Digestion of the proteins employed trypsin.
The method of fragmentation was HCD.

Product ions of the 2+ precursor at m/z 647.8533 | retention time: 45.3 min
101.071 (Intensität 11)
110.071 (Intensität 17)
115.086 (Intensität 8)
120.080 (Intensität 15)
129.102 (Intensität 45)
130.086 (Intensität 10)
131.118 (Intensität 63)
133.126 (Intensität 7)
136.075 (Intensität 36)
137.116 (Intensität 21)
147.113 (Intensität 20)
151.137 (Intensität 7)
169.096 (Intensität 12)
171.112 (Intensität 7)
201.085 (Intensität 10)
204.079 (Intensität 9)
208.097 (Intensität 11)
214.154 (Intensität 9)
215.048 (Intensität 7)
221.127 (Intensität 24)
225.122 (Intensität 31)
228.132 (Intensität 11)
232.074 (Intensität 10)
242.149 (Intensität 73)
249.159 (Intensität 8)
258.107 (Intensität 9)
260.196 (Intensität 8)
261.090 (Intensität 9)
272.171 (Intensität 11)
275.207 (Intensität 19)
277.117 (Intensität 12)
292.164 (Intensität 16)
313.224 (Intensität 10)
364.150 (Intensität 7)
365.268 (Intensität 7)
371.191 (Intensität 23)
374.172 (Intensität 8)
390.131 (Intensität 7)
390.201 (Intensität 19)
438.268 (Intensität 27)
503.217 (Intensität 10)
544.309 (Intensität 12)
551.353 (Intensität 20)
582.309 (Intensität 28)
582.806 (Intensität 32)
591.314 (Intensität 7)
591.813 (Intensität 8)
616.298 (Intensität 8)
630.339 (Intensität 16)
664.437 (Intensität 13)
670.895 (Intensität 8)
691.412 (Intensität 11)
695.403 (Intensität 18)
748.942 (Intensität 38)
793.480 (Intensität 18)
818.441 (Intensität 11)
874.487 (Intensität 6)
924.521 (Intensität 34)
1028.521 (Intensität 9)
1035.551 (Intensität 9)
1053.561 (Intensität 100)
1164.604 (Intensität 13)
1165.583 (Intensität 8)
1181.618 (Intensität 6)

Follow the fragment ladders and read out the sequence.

Charge 2+ and m/z 647.8533 put the neutral mass of the precursor at 1293.692 Da.

From a start of water plus a proton (19.018), the y ions read from the C-terminal end:
y1 147.113: +128.095 = K
y2 275.207: +128.094 = K
y3 438.268: +163.061 = Y
y4 551.353: +113.085 = L/I
y5 664.437: +113.084 = L/I
y6 793.480: +129.043 = E
y7 924.521: +131.041 = M
y8 1053.561: +129.040 = E
y9 1181.618: +128.057 = Q
Delta mass, final y ion to intact peptide (MH+): 113.08 = L/I

b series, reading in from the N-terminus, initial value a proton (1.007):
b2 242.149: +241.142 = a gap, perhaps L/I + Q
b3 371.191: +129.042 = E

The peptide matched here is LQEMEILYKK; its mass is calculated as 1293.700 Da. These steps cannot tell L from I.

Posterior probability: 99%
Annotated peaks: {"101.071": "Imm-Q", "129.102": "y1-H2O", "130.086": "y1-NH3", "136.075": "Imm-Y", "147.113": "y1", "214.154": "a2", "225.122": "b2-NH3", "242.149": "b2", "258.107": "int. QE", "261.090": "int. EM", "275.207": "y2", "292.164": "int. YK", "371.191": "b3", "374.172": "int. MEI", "390.131": "int. EME", "438.268": "y3", "503.217": "int. EMEI", "551.353": "y4", "582.309": "y9-H2O++", "582.806": "y9-H2O++ isotope", "591.314": "y9++", "591.813": "y9++ isotope", "664.437": "y5", "793.480": "y6", "924.521": "y7", "1035.551": "y8-H2O", "1053.561": "y8", "1181.618": "y9"}